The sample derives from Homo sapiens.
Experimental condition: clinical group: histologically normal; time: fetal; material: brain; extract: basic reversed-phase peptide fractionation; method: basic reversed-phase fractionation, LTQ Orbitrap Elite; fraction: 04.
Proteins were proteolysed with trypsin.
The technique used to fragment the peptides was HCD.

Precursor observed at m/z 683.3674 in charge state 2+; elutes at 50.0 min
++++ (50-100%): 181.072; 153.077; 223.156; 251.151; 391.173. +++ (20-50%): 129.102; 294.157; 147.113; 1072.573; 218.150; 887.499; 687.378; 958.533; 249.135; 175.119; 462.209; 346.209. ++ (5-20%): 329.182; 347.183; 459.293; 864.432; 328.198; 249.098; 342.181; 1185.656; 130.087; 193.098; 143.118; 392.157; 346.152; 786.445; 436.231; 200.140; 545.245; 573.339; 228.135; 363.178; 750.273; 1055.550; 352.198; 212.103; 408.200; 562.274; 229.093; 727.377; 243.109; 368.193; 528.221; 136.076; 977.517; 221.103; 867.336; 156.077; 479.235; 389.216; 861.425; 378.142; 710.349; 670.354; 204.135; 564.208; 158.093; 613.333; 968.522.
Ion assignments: 147.11 (y1) | 218.15 (y2) | 346.21 (y3) | 459.29 (y4) | 573.34 (y5) | 687.38 (y6) | 786.45 (y7) | 887.50 (y8) | 958.53 (y9) | 1072.57 (y10) | 1185.66 (y11) | 181.07 (b1) | 294.16 (b2) | 408.20 (b3) | 479.24 (b4) | 129.10 (y1-H2O) | 130.09 (y1-NH3) | 200.14 (y2-H2O) | 328.20 (y3-H2O) | 329.18 (y3-NH3) | 670.35 (y6-NH3) | 1055.55 (y10-NH3) | 391.17 (b3-NH3) | 462.21 (b4-NH3) | 562.27 (b5-H2O) | 153.08 (a1) | 228.14 (internal LN) | 229.09 (internal NN)
Putative peptide: [Carbamyl]-HLNATVNNLQAK, probability 0.99
Theoretical neutral mass: 1364.7161 Da; Cleavages seen: 11 of 11; Protein: Protein RUFY3 (RUFY3, Q7L099); Protein's organism: Homo sapiens; Residues whose order the peaks leave open: none